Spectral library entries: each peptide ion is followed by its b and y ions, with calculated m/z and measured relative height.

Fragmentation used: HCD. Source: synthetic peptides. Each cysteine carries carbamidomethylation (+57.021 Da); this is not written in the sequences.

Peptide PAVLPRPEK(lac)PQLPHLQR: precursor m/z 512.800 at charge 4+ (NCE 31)
169.097 66 b2
175.119 100 y1
268.166 23 b3
277.164 18 y4(2+)
303.178 5 y2
317.705 4 b6(2+)
325.690 45 y5(2+)
381.250 24 b4
382.232 11 y6(2+)
416.262 33 y3
430.753 7 b8(2+)
446.262 5 y7(2+)
478.302 1 b5
494.788 25 y8(2+)
499.293 7 b13(3+)
530.811 24 b9(2+)
553.320 16 y4
556.650 36 y13(3+)
579.338 7 b10(2+)
594.344 7 y14(3+)
594.846 2 y9(2+)
627.367 21 y15(3+)
643.367 7 b11(2+)
650.373 70 y5
651.046 28 y16(3+)
707.894 4 y11(2+)
763.457 8 y6
816.965 1 b14(2+)
834.471 27 y13(2+)
873.507 2 b15(2+)
891.013 8 y14(2+)
891.516 30 y7
940.547 1 y15(2+)
988.569 4 y8
1060.615 1 b9
1188.685 1 y9

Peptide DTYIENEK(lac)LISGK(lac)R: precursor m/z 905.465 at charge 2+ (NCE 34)
175.119 28 y1
217.082 15 b2
375.235 6 y2
380.145 35 b3
432.257 34 y3
493.229 12 b4
519.289 100 y4
622.272 3 b5
632.373 54 y5
745.457 48 y6
865.357 7 b7
945.573 52 y7
1065.474 2 b8
1074.615 27 y8
1188.658 60 y9
1317.701 92 y10
1430.785 22 y11
1593.848 2 y12

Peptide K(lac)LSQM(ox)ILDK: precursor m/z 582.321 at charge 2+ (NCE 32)
147.113 28 y1
262.140 31 y2
314.207 30 b2
318.175 1 y5(2+)
338.670 3 b5(2+)
375.224 22 y3
401.239 11 b3
425.721 3 y7(2+)
488.308 11 y4
529.298 1 b4
635.343 11 y5
676.333 8 b5
763.402 6 y6
789.417 4 b6
850.434 100 y7
902.502 1 b7
963.518 23 y8

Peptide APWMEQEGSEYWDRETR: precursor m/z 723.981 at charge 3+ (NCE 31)
169.097 22 b2
175.119 50 y1
276.167 17 y2
355.176 13 b3
405.209 100 y3
486.217 12 b4
513.244 10 y7(2+)
561.310 14 y4
649.792 13 y10(2+)
676.337 8 y5
714.313 3 y11(2+)
778.342 4 y12(2+)
842.864 27 y13(2+)
862.417 3 y6
908.384 27 y14(2+)
1001.423 29 y15(2+)
1025.480 1 y7

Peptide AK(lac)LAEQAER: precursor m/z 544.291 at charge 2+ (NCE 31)
175.119 16 y1
272.160 72 b2
293.166 1 b5(2+)
304.162 3 y2
316.654 1 y5(2+)
375.199 5 y3
385.245 16 b3
408.714 1 y7(2+)
456.282 3 b4
457.235 1 b8(2+)
503.257 12 y4
508.772 5 y8(2+)
585.324 2 b5
632.300 19 y5
703.337 63 y6
713.383 1 b6
784.420 1 b7
816.421 100 y7
1016.537 1 y8

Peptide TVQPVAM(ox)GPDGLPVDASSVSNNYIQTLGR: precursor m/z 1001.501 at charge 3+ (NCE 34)
175.119 100 y1
201.123 16 b2
329.182 11 b3
345.224 50 y3
426.235 8 b4
525.303 7 b5
719.868 9 y13(2+)
1102.053 39 y21(2+)
1438.729 15 y13

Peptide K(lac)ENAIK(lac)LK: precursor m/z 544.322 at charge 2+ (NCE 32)
147.113 81 y1
260.197 35 y2
330.166 47 b2
444.209 12 b3
460.313 52 y3
515.246 25 b4
573.397 23 y4
628.330 29 b5
644.434 18 y5
758.477 100 y6
828.446 9 b6
887.520 23 y7

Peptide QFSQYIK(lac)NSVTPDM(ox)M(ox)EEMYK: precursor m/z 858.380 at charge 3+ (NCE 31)
147.113 50 y1
276.134 57 b2
310.176 17 y2
363.166 43 b3
441.217 12 y3
484.248 73 b7(2+)
491.225 58 b4
570.259 5 y4
584.785 53 b9(2+)
603.230 90 y9(2+)
653.754 21 y10(2+)
654.288 37 b5
767.372 42 b6
846.337 9 y6
967.488 36 b7
993.373 30 y7
1081.531 3 b8
1108.400 18 y8
1205.452 100 y9
1306.500 58 y10
1368.679 10 b11
1405.568 3 y11